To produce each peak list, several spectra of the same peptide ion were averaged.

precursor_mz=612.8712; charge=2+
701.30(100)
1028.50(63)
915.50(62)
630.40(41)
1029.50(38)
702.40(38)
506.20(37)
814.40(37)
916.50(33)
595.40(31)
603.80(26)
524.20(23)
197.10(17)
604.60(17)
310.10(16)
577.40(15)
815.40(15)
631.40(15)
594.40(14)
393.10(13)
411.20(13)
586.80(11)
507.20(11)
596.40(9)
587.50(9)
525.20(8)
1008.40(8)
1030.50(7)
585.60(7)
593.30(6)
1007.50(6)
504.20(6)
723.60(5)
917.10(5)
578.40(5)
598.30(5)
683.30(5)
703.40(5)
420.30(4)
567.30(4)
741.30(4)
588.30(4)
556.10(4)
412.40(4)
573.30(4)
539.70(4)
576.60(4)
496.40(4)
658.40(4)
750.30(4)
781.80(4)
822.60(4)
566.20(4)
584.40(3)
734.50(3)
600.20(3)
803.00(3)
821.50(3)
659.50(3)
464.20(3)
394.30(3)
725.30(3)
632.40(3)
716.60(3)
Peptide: PVITIAPLSWK
Probability correct: 0.99
PTMs: none
Formula: C60H97N13O14
Bond coverage: 6 of 10
Protein match: Protein YdgA (ydgA, P77804)
Residues: 354-364
Fragment annotation:
197.10	b(2)
310.10	b(3)
393.10	b(4)-H2O
394.30	b(4)-H2O 13C
411.20	b(4)
412.40	b(4) 13C
420.30	y(3)
506.20	b(5)-H2O or y(9)-H2O++
524.20	b(5)
525.20	b(5) 13C
567.30	a(6)
577.40	b(6)-H2O
578.40	b(6)-H2O 13C
595.40	b(6)
596.40	b(6) 13C
603.80	parent-H2O++
630.40	y(5)
631.40	y(5) 13C
683.30	y(6)-H2O
701.30	y(6)
702.40	y(6) 13C
814.40	y(7)
815.40	y(7) 13C
915.50	y(8)
916.50	y(8) 13C
1028.50	y(9)
1029.50	y(9) 13C

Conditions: Taxon: Escherichia coli. Peptide fragmentation: CID. MS2 resolution: low (0.5 m/z tolerance).